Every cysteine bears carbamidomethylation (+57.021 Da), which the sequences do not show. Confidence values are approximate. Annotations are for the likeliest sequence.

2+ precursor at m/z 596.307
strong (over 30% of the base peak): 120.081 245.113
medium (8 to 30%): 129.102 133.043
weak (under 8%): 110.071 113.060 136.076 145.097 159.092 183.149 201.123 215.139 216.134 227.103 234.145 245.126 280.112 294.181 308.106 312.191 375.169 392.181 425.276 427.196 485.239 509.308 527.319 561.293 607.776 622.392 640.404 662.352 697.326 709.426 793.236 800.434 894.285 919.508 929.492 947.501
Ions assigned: 120.081 imm(F), 133.043 imm(C(cam)), 215.139 int. LT, 216.134 b2, 227.103 y2-H2O, 245.113 y2, 245.126 int. FP, 280.112 int. CF-CO, 308.106 int. CF, 312.191 b6-NH3 2+, 375.169 int. TIC, 392.181 y3, 425.276 int. PLTI, 509.308 b5-H2O, 527.319 b5, 622.392 b6-H2O, 640.404 b6, 800.434 b7, 919.508 a8, 929.492 b8-H2O, 947.501 b8
Peptide call: KSPLTICFPE
Certainty: 0.99
Mods: only the fixed ones; Theoretical neutral mass: 1190.6005 Da; Bonds covered: 5 of 9; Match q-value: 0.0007; From protein: Guanine nucleotide-binding protein G(o) subunit alpha (GNAO1, P08239); Location: 281-290; Species: Bos taurus; Observed mass: 1190.599 Da; Termini: one end was not made by the enzyme

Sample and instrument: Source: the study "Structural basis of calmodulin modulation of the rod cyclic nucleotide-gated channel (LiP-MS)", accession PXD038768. The specimen is from Bos taurus. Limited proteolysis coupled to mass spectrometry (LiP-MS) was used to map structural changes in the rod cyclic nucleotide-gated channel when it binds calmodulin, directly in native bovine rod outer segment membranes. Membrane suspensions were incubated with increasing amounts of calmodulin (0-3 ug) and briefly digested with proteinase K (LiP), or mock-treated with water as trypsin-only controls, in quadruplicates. The digestion used trypsin. Run on Orbitrap Exploris 480, fragmented with HCD.